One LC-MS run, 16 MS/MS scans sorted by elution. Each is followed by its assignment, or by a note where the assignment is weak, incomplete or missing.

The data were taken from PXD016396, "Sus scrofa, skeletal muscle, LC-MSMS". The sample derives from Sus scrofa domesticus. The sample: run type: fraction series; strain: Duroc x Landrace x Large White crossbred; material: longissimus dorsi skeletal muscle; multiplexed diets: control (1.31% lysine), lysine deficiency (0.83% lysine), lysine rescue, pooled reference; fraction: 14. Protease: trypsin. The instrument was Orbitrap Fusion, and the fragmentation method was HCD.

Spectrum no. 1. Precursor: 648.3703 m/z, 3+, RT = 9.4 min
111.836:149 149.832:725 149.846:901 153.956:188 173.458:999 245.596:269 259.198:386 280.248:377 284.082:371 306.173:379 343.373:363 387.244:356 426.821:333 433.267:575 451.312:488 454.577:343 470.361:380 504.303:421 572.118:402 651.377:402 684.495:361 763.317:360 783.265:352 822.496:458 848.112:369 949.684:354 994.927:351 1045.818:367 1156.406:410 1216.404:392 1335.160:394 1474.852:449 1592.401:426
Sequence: unassigned

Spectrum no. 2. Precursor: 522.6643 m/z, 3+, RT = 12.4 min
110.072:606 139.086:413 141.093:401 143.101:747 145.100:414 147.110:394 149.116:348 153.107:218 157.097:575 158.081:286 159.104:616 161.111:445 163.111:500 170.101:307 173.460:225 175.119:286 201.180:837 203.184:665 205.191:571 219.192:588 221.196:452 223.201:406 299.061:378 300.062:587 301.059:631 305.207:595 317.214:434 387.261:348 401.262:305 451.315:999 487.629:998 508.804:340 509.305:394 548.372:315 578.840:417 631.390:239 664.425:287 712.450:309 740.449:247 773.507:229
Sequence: (itraq8)-LIIEENVK(itraq8) - very low
Fragment assignments: 451.315 (y1) | 509.305 (y6-18^2) | 664.425 (y3) | 773.507 (b4)

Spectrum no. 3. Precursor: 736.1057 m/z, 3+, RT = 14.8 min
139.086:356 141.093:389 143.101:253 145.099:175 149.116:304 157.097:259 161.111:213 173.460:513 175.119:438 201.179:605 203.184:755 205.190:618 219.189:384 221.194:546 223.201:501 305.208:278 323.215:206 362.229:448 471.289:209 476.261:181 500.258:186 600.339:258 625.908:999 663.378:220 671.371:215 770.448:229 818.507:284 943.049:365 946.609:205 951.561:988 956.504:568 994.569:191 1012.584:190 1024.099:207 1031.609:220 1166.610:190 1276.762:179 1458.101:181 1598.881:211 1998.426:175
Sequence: (itraq8)-GHTAVADK(itraq8)PNK(itraq8)R - fairly high
Chemical formula: C75[13C]21H164N29[15N]3O26; Intensity explained: 26%; Order not shown by the fragments: H2-T3, A6-D7, P9-K11
Fragment assignments: 625.908 (y5^2) | 956.504 (b7) | 362.229 (b1) | 175.119 (y1) | 818.507 (y4) | 600.339 (b3) | 770.448 (b5) | 671.371 (b4) | 471.289 (a2)

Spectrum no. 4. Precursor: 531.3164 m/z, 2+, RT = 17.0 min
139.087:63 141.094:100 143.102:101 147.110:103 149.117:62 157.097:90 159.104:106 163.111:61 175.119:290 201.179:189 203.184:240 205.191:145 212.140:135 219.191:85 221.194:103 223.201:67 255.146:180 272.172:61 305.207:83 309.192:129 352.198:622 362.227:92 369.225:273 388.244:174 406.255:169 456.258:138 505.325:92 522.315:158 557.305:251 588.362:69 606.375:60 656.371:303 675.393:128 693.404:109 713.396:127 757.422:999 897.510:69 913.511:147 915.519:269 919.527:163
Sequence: (itraq8)-TVTSPPR - fairly high
Chemical formula: C39[13C]7H80N13[15N]O14; Intensity explained: 43%; Order not shown by the fragments: none
Fragment assignments: 352.198 (y3-17) | 656.371 (y6) | 175.119 (y1) | 369.225 (y3) | 557.305 (y5) | 255.146 (y2-17) | 406.255 (b1) | 522.315 (precursor-18^2) | 456.258 (y4) | 675.393 (b4-18) | 693.404 (b4) | 505.325 (b2) | 588.362 (b3-18) | 272.172 (y2) | 606.375 (b3)

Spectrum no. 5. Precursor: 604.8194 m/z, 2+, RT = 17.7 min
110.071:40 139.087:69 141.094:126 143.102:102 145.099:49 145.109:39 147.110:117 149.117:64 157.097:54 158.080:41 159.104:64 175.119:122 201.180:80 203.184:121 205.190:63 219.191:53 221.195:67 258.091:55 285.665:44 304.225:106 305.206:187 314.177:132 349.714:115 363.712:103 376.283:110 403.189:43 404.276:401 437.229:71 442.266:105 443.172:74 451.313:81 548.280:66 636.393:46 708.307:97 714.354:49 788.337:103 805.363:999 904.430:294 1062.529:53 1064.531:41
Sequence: (itraq8)-VPC(cam)GQSTR - low
Fragment assignments: 805.363 (y7) | 404.276 (b1) | 175.119 (y1) | 376.283 (a1) | 788.337 (y7-17) | 708.307 (y6) | 443.172 (internal PC(cam)GQ) | 548.280 (y5) | 258.091 (internal PC(cam)) | 403.189 (y7^2)

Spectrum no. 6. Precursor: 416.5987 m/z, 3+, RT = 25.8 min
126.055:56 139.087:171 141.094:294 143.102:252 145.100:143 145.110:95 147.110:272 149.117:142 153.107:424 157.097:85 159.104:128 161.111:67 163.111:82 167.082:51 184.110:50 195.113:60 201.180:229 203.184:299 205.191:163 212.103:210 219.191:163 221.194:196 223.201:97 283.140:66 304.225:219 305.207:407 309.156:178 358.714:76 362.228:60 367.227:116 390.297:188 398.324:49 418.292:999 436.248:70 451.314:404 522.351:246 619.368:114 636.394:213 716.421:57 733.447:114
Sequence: (itraq8)-LPPAGGK(itraq8) - medium
Fragment assignments: 418.292 (b1) | 451.314 (y1) | 636.394 (y4) | 390.297 (a1) | 367.227 (y5^2) | 619.368 (y4-17) | 733.447 (y5) | 358.714 (y5-17^2) | 283.140 (internal PAGG) | 716.421 (y5-17)

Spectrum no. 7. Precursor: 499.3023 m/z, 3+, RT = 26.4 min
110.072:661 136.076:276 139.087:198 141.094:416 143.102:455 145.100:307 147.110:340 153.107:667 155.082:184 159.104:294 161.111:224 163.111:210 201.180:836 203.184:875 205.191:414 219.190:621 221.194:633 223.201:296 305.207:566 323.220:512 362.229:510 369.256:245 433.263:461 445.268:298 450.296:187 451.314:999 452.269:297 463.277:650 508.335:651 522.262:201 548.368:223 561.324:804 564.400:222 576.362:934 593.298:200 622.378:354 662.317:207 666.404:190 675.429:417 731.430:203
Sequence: (itraq8)-GTIVAQGGGK(itraq8) - fairly high
Chemical formula: C51[13C]14H114N18[15N]2O19; Intensity explained: 32%; Order not shown by the fragments: A5-Q6
Fragment assignments: 451.314 (y1) | 576.362 (b3) | 508.335 (y2) | 463.277 (b2) | 305.207 (intact tag) | 362.229 (b1) | 675.429 (b4) | 622.378 (y4) | 445.268 (b2-18) | 548.368 (a3)

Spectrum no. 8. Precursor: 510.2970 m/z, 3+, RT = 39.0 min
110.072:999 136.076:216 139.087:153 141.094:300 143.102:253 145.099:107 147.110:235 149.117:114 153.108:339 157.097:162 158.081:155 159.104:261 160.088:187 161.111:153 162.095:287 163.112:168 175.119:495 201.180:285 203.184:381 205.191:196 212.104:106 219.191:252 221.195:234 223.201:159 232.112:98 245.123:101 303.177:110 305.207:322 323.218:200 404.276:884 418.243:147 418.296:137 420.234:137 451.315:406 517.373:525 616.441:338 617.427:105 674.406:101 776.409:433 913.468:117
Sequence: (itraq8)-VLVHC(cam)VVGVSR - medium
Fragment assignments: 110.072 (H immonium) | 517.373 (b2) | 175.119 (y1) | 776.409 (y7) | 616.441 (b3) | 418.243 (y4) | 913.468 (y8) | 245.123 (y2-17)

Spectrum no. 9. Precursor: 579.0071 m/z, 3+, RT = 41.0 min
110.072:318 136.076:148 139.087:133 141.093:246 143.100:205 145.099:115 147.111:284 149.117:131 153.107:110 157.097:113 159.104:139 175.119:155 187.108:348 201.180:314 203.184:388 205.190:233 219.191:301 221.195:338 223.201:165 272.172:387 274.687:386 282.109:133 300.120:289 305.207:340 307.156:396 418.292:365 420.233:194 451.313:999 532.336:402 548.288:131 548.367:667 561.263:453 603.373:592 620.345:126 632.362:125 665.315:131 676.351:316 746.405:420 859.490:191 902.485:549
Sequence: (itraq8)-LNAPSDLATPK(itraq8) - medium
Fragment assignments: 451.313 (y1) | 548.367 (y2) | 603.373 (b3) | 902.485 (b6) | 532.336 (b2) | 274.687 (y2^2) | 418.292 (b1)

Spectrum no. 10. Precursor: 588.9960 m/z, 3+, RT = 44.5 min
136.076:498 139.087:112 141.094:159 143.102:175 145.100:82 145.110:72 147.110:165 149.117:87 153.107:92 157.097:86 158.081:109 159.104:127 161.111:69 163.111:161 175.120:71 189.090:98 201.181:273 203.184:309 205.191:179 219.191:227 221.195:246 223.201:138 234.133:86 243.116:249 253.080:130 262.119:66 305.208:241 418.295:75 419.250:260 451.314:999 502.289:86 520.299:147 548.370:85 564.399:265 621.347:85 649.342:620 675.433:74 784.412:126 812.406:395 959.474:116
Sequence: (itraq8)-NTEYFNQLK(itraq8) - fairly high
Chemical formula: C66[13C]14H125N19[15N]2O23; Intensity explained: 49%; Order not shown by the fragments: N6-Q7
Fragment assignments: 451.314 (y1) | 649.342 (b3) | 136.076 (Y immonium) | 812.406 (b4) | 564.399 (y2) | 419.250 (b1) | 520.299 (b2) | 784.412 (a4) | 959.474 (b5) | 502.289 (b2-18) | 621.347 (a3) | 675.433 (y3-17) | 262.119 (internal FN)

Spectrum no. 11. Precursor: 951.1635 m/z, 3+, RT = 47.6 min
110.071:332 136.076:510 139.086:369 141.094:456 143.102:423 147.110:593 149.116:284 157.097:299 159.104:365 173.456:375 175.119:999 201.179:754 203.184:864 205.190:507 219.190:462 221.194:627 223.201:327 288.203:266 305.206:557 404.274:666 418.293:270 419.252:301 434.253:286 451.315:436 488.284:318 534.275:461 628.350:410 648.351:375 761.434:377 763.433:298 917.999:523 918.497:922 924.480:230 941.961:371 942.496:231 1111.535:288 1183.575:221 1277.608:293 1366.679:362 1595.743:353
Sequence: unassigned

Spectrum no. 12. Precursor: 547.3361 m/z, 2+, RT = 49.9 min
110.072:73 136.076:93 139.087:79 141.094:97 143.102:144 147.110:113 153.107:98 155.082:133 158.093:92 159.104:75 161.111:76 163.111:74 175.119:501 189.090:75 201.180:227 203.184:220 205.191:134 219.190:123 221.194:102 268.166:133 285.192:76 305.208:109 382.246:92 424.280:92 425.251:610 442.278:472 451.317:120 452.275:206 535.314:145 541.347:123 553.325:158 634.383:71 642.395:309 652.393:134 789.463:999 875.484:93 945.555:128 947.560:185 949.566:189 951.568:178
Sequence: (itraq8)-FTVPGLR - medium
Fragment assignments: 425.251 (y4-17) | 175.119 (y1) | 442.278 (y4) | 642.395 (y6) | 553.325 (b2) | 535.314 (b2-18) | 652.393 (b3) | 268.166 (internal PGL) | 155.082 (internal PG) | 541.347 (y5) | 158.093 (y1-17) | 634.383 (b3-18)

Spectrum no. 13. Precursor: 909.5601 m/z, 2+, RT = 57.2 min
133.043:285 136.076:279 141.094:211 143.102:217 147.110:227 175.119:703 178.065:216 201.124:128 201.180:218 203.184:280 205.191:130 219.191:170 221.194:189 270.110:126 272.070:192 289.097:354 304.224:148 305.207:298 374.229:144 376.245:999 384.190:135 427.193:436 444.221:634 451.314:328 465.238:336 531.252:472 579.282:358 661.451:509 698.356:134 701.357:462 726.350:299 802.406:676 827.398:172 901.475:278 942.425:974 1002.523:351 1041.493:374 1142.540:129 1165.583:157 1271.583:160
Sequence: unassigned
Seems to contain ions of: (itraq8)-C(cam)NFTDVTEC(cam)QYTVTGLSPGDR, 3+, precursor 908.75. Ions: 175.119 (y1) | 444.221 (y4) | 531.252 (y5) | 579.282 (b2) | 701.357 (y7) | 726.350 (b3) | 802.406 (y8) | 827.398 (b4) | 901.475 (y9) | 942.425 (b5) | 1002.523 (y10) | 1041.493 (b6) | 1142.540 (b7) | 1165.583 (y11) | 1271.583 (b8)

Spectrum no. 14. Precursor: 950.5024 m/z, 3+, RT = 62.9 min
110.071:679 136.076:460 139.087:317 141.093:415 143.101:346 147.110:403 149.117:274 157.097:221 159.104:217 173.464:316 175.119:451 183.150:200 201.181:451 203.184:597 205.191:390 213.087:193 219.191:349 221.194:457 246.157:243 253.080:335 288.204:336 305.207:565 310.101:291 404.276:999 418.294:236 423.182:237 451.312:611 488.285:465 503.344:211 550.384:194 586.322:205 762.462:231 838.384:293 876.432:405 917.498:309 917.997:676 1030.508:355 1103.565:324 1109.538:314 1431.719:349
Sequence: (itraq8)-AEGGGAEVQLPSLEGGLSMPDVK(itraq8) - low
Fragment assignments: 451.312 (y1) | 876.432 (b7) | 1103.565 (b9) | 762.462 (y4) | 550.384 (y2)

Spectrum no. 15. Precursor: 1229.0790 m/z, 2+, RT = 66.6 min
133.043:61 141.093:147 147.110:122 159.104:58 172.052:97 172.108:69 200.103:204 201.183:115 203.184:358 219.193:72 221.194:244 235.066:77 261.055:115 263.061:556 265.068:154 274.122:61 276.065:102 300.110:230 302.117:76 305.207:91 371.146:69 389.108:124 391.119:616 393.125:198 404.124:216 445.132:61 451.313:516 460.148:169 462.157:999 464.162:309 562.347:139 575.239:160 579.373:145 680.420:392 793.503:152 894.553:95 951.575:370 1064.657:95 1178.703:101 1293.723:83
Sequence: no confident match

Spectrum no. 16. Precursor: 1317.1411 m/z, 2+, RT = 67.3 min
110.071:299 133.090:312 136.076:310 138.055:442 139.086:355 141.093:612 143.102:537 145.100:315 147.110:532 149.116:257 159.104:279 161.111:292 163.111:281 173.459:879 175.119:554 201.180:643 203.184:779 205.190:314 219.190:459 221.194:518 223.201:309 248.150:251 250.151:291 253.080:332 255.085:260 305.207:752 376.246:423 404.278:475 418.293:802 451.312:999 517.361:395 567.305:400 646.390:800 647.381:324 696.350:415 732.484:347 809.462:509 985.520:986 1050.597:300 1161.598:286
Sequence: none found